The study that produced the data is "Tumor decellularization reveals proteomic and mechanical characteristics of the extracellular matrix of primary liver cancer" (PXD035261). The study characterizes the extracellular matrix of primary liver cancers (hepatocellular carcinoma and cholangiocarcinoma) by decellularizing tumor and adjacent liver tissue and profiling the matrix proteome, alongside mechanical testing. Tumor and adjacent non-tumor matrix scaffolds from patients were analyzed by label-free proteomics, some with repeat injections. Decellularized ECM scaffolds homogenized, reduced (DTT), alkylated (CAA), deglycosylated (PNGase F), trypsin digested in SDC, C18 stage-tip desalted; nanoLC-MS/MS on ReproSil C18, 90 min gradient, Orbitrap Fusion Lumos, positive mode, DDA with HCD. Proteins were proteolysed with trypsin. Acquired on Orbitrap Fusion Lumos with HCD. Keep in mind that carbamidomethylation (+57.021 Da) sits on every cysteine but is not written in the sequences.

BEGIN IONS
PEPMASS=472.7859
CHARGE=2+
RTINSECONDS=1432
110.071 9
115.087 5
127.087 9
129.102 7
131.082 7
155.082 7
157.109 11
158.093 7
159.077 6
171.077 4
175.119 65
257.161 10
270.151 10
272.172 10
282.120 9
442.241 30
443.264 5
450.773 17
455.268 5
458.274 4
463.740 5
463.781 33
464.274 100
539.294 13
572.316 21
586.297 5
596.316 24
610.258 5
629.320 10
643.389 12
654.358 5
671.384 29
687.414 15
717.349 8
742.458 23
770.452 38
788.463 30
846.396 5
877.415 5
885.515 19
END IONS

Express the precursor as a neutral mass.
Result 943.557 Da; calc: (m/z − 1.00728) × 2.

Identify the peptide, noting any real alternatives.
  RTSINVVR (prob. 99%)

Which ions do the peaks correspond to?
157.109 = y1-H2O | 158.093 = y1-NH3 | 175.119 = y1 | 257.161 = y2-NH3 | 458.274 = b4 | 463.781 = precursor-H2O++ | 464.274 = precursor-NH3++ | 572.316 = b5 | 643.389 = a6 | 654.358 = b6-NH3 | 671.384 = b6 | 687.414 = y6 | 742.458 = a7 | 770.452 = b7 | 788.463 = y7

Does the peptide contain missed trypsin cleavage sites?
1, located after R1.

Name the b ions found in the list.
b4, b5, b6 and b7.

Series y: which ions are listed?
y1, y6 and y7.

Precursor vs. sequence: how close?
The deviation from the calculated m/z of 472.7854 is +1.0 ppm.